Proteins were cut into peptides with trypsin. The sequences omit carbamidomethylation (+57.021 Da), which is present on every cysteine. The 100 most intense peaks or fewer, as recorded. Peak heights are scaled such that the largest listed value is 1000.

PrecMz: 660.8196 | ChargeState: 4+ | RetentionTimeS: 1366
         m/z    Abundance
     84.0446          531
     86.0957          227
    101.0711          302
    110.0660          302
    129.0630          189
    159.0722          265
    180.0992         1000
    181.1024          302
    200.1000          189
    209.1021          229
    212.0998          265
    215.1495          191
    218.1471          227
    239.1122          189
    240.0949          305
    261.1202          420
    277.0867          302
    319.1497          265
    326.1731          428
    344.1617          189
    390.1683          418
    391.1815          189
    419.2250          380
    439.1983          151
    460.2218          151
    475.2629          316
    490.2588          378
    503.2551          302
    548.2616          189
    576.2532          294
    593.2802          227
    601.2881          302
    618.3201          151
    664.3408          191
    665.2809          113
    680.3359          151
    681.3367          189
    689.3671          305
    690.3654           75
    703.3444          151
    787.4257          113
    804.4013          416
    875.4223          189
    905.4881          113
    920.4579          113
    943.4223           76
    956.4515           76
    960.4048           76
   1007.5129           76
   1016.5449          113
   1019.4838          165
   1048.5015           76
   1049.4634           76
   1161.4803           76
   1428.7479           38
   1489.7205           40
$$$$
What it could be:
- LM[Oxidation]EIAQQQHAQQQAGSADAQASNAK, probability 99%
Mods: oxidation on M2
Chemical formula: C106H174N36O41S
Monoisotopic mass: 2639.2358 Da
Mass error: +5.1 ppm
Share of listed intensity explained: 48%
Cleavages seen: 12 of 24
Precursor neutral mass: 2639.249 Da
Order not shown by the fragments: L1-M2, A5-H9, A10-A14, G15-S16, S22-N23, A24-K25
Fragment annotation: immonium E-H2O at 84.0446, immonium L/I at 86.0957, immonium Q at 101.0711, y2 at 218.1471, b2 at 261.1202, b3-CH4SO at 326.1731, internal QAGS at 344.1617, b3 at 390.1683, y4 at 419.2250, a4 at 475.2629, y5 at 490.2588, b4 at 503.2551, b9(2+) at 548.2616, y6-NH3 at 601.2881, y6 at 618.3201, y14-NH3(2+) at 665.2809, y7 at 689.3671, y7 iso1 at 690.3654, b12-NH3(2+) at 703.3444, y8 at 804.4013, y9 at 875.4223, y11 at 1019.4838